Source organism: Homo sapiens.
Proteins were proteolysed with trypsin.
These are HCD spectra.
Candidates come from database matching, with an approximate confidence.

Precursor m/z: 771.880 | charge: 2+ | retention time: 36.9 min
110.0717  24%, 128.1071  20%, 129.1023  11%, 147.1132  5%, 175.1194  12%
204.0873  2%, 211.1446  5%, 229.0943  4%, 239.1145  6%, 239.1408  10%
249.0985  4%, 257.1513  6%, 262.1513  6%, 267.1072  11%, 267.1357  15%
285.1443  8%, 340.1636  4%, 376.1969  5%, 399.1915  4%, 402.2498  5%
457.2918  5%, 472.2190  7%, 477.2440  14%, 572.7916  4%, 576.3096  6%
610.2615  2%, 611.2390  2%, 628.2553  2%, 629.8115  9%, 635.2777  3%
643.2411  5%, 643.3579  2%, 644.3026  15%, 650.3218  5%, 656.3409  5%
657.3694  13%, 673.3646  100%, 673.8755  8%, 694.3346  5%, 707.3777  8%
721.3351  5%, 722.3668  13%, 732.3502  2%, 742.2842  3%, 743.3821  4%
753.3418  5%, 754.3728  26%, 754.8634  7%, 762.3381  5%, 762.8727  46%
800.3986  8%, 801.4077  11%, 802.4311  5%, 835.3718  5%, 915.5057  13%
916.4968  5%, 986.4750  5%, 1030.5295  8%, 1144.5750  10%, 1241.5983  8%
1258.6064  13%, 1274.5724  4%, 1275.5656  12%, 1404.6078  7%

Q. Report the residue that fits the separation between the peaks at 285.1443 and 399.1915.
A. Observed 114.0472, residue mass 114.0429, matched to asparagine (N).

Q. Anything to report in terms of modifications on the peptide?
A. Yes, specifically acetylation on the N-terminus.

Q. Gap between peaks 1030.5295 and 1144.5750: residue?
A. A residue mass of 114.0429, that of asparagine (N), matches the observed gap of 114.0455.

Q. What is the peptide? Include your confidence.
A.
1. (ac)-LENNDNKPVTNSR: 99%

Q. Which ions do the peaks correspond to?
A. a1+ = 128.1071, y1+ = 175.1194, internal-NN = 229.0943, a2+ = 257.1513, y2+ = 262.1513, b2-H2O+ = 267.1357, b2+ = 285.1443, y3+ = 376.1969, b3+ = 399.1915, internal-NDNK = 472.2190, y4+ = 477.2440, y10++ = 572.7916, y5+ = 576.3096, b5-NH3+ = 611.2390, b5+ = 628.2553, y11++ = 629.8115, y6-NH3+ = 656.3409, y6+ = 673.3646, y12++ = 694.3346, parent-H2O++ = 762.8727, y8+ = 915.5057, y9+ = 1030.5295, y10+ = 1144.5750, y11-NH3+ = 1241.5983, y11+ = 1258.6064

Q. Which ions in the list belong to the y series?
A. y1, y2, y3, y4, y5, y6, y8, y9, y10, y11 and y12.

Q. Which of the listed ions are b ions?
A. b2, b3 and b5.

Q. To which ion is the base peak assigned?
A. The peak at m/z 673.3646 comes from y6+, that is, the last 6 residues (PVTNSR), charge 1+.